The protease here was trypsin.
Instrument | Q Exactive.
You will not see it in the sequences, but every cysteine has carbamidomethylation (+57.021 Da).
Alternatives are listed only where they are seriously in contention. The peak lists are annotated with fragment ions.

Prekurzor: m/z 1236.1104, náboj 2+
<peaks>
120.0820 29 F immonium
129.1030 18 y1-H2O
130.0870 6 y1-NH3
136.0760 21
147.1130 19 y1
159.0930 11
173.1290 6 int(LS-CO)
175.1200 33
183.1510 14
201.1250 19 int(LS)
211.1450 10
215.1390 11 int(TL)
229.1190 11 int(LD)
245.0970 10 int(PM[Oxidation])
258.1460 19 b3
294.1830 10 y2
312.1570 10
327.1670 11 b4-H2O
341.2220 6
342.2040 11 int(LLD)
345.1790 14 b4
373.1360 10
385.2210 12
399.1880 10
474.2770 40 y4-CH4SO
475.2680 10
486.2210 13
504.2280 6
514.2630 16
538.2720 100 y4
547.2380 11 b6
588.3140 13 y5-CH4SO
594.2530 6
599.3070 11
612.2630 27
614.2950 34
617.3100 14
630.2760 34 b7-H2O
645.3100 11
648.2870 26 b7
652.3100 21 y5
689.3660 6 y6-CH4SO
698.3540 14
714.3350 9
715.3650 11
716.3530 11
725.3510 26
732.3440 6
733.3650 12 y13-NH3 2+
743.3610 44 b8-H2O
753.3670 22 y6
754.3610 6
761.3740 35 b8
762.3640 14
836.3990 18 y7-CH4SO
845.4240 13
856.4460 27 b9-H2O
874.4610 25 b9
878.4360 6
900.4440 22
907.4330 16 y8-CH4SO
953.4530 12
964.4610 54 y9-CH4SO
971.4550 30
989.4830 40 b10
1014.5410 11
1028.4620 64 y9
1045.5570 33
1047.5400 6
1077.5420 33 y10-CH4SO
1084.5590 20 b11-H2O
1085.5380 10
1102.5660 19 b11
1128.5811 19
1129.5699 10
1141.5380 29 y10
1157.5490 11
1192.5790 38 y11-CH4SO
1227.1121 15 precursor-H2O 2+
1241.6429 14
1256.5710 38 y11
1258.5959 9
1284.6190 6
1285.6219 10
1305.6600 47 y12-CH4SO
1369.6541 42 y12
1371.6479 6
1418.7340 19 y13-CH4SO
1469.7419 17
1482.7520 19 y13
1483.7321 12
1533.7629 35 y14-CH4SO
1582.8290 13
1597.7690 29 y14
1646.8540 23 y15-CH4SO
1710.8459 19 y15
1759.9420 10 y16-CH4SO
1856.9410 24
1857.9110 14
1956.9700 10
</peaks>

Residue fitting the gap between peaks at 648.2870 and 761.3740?
Between the peaks lies a gap of 113.0870, matching leucine or isoleucine (L/I), for which the residue mass is 113.0841.

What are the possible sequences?
SGLSSDTLLDILDLGAM[Oxidation]TNPM[Oxidation]FK
Chance of being right: 99%
Next best: none

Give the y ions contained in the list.
y1, y2, y4, y5, y6, y9, y10, y11, y12, y13, y14 and y15.

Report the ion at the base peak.
The signal at m/z 538.2720 corresponds to y4, namely the last 4 residues (PMFK), charge 1+.

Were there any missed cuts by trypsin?
None.

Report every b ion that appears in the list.
b3, b4, b6, b7, b8, b9, b10 and b11.